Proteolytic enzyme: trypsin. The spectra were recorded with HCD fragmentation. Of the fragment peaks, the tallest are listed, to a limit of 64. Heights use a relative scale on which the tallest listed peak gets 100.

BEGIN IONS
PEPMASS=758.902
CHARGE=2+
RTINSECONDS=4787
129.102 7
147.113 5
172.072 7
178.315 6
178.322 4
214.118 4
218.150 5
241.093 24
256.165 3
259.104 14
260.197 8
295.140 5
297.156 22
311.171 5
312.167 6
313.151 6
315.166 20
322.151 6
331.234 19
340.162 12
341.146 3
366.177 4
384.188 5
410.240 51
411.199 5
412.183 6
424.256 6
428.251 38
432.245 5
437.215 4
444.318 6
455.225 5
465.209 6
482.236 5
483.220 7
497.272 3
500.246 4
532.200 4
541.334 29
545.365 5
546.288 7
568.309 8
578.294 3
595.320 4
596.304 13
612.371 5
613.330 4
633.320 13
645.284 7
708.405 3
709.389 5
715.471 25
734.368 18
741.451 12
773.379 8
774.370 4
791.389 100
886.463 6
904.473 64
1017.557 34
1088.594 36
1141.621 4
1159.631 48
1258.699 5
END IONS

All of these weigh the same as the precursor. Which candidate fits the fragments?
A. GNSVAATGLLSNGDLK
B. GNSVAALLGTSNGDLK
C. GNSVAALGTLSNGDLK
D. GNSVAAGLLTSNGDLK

Select B (GNSVAALLGTSNGDLK).

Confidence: firm
Fragment assignments: 129.102 (y1-H2O); 147.113 (y1); 172.072 (b2); 241.093 (b3-H2O); 256.165 (internal AAL); 259.104 (b3); 260.197 (y2); 340.162 (b4-H2O); 341.146 (b4-NH3); 411.199 (b5-H2O); 412.183 (b5-NH3); 432.245 (y4); 482.236 (b6-H2O); 483.220 (b6-NH3); 500.246 (b6); 546.288 (y5); 595.320 (b7-H2O); 596.304 (b7-NH3); 613.330 (b7); 633.320 (y6); 708.405 (b8-H2O); 709.389 (b8-NH3); 734.368 (y7); 773.379 (y8-H2O); 791.389 (y8); 886.463 (y9-H2O); 904.473 (y9); 1017.557 (y10); 1088.594 (y11); 1141.621 (y12-H2O); 1159.631 (y12); 1258.699 (y13)